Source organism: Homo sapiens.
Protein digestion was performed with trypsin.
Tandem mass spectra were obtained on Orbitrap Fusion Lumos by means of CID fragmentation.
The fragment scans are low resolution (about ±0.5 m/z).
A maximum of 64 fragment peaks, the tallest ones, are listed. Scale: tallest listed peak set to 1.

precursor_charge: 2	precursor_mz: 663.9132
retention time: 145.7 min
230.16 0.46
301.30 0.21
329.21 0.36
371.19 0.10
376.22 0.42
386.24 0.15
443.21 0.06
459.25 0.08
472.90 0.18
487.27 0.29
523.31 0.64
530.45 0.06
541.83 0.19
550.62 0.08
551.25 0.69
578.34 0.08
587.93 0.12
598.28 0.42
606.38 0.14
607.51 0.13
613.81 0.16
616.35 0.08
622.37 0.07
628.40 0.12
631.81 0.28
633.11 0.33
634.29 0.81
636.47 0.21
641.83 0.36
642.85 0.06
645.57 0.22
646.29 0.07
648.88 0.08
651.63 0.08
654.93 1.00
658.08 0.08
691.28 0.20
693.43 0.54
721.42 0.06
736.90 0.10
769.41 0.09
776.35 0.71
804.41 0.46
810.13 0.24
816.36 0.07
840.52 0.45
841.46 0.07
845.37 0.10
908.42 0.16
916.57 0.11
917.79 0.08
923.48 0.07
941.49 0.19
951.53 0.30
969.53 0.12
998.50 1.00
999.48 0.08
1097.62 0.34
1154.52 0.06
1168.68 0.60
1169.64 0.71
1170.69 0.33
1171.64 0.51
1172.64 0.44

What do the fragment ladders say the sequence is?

The neutral mass is 1325.812 Da for the 2+ precursor at m/z 663.9132.

Reading from the C-terminal end, the y series starts at water plus a proton (19.018):
y1 376.22: +357.20 = K(+229.16)
y2 523.31: +147.09 = F
y3 636.47: +113.16 = L/I
y4 693.43: +56.96 = G
y5 840.52: +147.09 = F
y6 941.49: +100.97 = T
y7 998.50: +57.01 = G
Step from the final y ion to the whole peptide (MH+): 328.32 = V with the terminal +229.16

b ions, from the N-terminus, starting at a proton (1.007):
b1 329.21: +328.20 = V with the terminal +229.16
b2 386.24: +57.03 = G
b3 487.27: +101.03 = T
b4 634.29: +147.02 = F
b5 691.28: +56.99 = G
b6 804.41: +113.13 = L/I
b7 951.53: +147.12 = F
MH+ minus water minus the last b ion: 357.28 = K(+229.16)

With a calculated mass of 1325.811 Da, (+229.16)-VGTFGIFK(+229.16) is the matched peptide. The masses do not tell L from I, so that choice is not read from the ladders.

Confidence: very strong, 99%
Annotated peaks:
301.30,a1
329.21,b1
376.22,y1
386.24,b2
459.25,a3
487.27,b3
523.31,y2
606.38,a4
616.35,b4-H2O
634.29,b4
636.47,y3
654.93,p-H2O^2
691.28,b5
693.43,y4
804.41,b6
840.52,y5
841.46,y5 isotope
941.49,y6
951.53,b7
998.50,y7
999.48,y7 isotope